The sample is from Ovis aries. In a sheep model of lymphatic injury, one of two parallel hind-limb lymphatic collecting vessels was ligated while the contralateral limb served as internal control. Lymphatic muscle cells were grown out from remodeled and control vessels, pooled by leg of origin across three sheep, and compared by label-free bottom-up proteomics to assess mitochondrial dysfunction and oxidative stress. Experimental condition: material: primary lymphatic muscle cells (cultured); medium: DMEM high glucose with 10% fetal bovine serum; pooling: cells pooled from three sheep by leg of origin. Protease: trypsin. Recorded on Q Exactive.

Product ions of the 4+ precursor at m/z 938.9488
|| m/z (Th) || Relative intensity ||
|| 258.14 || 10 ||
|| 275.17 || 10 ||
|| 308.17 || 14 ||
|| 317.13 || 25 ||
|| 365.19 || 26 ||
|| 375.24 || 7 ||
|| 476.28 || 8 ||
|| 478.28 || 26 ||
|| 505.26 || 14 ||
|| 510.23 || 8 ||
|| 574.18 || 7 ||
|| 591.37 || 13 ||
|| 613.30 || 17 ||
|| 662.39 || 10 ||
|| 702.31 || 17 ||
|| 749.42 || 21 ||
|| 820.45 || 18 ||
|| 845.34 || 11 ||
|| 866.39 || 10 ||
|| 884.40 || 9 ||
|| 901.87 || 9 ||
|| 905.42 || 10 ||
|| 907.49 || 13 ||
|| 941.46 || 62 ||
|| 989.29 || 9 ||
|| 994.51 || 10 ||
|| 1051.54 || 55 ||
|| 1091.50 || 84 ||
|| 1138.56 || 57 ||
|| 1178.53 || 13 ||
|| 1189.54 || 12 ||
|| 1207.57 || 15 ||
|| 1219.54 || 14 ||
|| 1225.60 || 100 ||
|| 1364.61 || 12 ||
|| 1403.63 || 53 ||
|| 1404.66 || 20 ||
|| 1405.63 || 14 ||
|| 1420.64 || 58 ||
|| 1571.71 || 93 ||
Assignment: TVLC[Carbamidomethyl]GTC[Carbamidomethyl]GQPADKAPASGSGAQVGGSISSGSSASSVTVTR
Assignment confidence: 90%
Other contenders: -
Modified residues: carbamidomethylation on C4 and carbamidomethylation on C7
Formula: C150H254N48O60S2
Precursor error: -2.1 ppm
Bonds covered: 10 of 39
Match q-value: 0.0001
Residues whose order the peaks leave open: T1-I27, S35-V36, V38-R40
Assigned peaks: 258.14 internal GSI, 375.24 y(3), 476.28 y(4), 613.30 y(13)^2+, 662.39 y(6), 749.42 y(7), 820.45 y(8), 907.49 y(9), 994.51 y(10), 1051.54 y(11), 1138.56 y(12), 1225.60 y(13)